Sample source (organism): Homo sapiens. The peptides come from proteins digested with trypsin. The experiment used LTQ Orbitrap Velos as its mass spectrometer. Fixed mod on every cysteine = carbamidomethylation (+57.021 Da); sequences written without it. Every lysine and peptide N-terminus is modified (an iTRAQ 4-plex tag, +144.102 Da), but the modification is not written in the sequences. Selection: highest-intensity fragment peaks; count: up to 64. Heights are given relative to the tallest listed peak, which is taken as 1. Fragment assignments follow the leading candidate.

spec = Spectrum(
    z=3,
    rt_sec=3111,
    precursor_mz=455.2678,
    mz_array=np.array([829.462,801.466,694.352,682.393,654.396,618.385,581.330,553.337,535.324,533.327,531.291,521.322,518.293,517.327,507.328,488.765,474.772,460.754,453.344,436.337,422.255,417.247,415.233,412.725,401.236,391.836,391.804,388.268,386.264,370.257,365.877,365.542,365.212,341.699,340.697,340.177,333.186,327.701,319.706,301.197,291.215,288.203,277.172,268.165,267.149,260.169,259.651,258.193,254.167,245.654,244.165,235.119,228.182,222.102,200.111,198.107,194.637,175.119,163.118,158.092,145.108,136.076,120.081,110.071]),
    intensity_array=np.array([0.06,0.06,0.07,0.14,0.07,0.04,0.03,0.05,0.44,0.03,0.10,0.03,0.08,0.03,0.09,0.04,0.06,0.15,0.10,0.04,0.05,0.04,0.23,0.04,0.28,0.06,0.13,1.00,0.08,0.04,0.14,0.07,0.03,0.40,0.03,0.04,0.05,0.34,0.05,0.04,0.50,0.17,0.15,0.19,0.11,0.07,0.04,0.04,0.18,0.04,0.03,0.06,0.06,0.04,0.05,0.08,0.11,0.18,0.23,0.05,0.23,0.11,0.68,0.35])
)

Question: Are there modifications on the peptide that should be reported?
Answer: None.

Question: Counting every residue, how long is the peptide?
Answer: The peptide has 8 residues.

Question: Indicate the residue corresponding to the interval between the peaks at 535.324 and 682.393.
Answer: Measured gap 147.069 versus residue mass 147.068: a match to phenylalanine (F).

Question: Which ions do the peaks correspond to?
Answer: imm H = 110.07 | imm F = 120.08 | intact tag = 145.11 | y2 2+ = 194.64 | int PH = 235.12 | b3-NH3 2+ = 259.65 | b3 2+ = 268.17 | y1 = 291.22 | b4-NH3 2+ = 333.19 | b4 2+ = 341.70 | y2-H2O = 370.26 | y2 = 388.27 | b5 2+ = 415.23 | b6 2+ = 488.77 | a3 = 507.33 | y3-H2O = 517.33 | b3-NH3 = 518.29 | b3 = 535.32 | a4 = 654.40 | b4 = 682.39 | a5 = 801.47 | b5 = 829.46

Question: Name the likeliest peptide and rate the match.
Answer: RPHFFFPK
Match confidence: very likely, 95%

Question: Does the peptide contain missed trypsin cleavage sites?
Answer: Zero.

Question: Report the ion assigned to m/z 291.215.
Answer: m/z 291.215: y1, the last residue (K), charge 1+.

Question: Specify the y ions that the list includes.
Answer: y1 and y2.